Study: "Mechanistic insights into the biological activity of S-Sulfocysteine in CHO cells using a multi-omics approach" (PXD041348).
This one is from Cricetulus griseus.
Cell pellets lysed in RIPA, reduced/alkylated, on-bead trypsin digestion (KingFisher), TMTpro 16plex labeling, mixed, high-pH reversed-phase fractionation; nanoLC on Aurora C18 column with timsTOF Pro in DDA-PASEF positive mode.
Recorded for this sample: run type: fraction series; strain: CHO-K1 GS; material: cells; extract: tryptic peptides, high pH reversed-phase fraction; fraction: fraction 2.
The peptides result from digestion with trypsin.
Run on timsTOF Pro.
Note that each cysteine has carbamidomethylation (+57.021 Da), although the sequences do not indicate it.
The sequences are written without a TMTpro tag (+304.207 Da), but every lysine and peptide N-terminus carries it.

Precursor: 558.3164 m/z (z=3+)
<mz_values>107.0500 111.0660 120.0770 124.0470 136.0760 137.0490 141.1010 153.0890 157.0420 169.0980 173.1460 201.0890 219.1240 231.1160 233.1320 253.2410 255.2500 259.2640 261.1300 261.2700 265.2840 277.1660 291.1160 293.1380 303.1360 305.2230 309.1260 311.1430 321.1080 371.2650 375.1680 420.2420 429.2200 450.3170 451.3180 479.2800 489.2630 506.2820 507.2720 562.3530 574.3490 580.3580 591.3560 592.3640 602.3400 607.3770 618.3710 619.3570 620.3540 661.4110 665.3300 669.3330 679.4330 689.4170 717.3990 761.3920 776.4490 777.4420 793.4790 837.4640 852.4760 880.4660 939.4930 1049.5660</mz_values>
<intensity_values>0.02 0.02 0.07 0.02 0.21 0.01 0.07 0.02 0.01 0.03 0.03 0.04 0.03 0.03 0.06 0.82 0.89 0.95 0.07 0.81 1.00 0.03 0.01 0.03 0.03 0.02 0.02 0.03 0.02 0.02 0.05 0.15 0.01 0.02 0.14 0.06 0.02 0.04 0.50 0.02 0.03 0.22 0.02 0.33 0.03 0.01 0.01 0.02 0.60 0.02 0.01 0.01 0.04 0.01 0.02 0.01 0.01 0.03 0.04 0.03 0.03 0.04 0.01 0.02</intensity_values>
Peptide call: DSLPYNVEK, 0.99
PTMs: only the fixed ones; Calculated mass: 1671.9329 Da; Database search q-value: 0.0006; Neutral mass: 1671.927 Da; Order not shown by the fragments: none
What each peak is: 136.0760: immonium Y, 420.2420: b1, 451.3180: y1, 479.2800: a2, 489.2630: b2-H2O, 507.2720: b2, 562.3530: y2-H2O, 580.3580: y2, 592.3640: a3, 602.3400: b3-H2O, 620.3540: b3, 661.4110: y3-H2O, 679.4330: y3, 689.4170: a4, 717.3990: b4, 776.4490: y4-NH3, 793.4790: y4, 852.4760: a5, 880.4660: b5, 939.4930: y5-NH3